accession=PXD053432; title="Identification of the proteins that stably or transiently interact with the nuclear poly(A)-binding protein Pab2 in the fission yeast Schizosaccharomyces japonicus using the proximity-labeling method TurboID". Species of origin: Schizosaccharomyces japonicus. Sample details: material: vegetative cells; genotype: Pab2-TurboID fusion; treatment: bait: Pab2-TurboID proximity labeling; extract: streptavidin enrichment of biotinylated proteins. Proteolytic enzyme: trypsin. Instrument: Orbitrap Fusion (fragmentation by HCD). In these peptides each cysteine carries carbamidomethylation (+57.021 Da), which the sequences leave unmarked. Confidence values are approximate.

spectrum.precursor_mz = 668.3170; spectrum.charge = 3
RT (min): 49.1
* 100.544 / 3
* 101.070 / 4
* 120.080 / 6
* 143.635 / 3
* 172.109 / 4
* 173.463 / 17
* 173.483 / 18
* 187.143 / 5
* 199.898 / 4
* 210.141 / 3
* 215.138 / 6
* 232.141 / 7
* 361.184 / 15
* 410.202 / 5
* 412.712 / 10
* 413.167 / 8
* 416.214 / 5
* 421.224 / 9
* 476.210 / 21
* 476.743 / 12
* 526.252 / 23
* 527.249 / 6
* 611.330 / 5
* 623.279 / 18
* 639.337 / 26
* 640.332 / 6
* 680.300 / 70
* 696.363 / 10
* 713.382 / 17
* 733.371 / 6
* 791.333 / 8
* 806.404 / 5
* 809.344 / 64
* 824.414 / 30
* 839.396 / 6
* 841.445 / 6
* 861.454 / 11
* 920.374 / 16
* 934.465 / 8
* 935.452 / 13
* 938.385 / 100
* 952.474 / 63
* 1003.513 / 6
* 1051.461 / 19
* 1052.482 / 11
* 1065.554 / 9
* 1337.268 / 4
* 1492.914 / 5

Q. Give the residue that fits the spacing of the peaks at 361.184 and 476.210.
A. The separation is 115.026, consistent with aspartate (D) at residue mass 115.027.

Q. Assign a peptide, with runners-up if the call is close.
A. LPEGELGQQIEEGFDEGR [98%]

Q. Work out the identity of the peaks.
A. y8 at 938.385 | y6 at 680.300 | y7 at 809.344 | b9 at 952.474 | b8 at 824.414 | b6 at 639.337 | b5 at 526.252 | y4 at 476.210 | y9 at 1051.461 | y5 at 623.279 | y8-18 at 920.374 | y3 at 361.184 | b9-17 at 935.452 | b7 at 696.363 | b10 at 1065.554 | y7-18 at 791.333 | b9-18 at 934.465 | internal PEGE at 413.167 | y2 at 232.141 | imm(F) at 120.080 | b8-18 at 806.404 | imm(Q) at 101.070

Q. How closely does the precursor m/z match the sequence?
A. Theory gives m/z 668.3166; the error is then +0.6 ppm.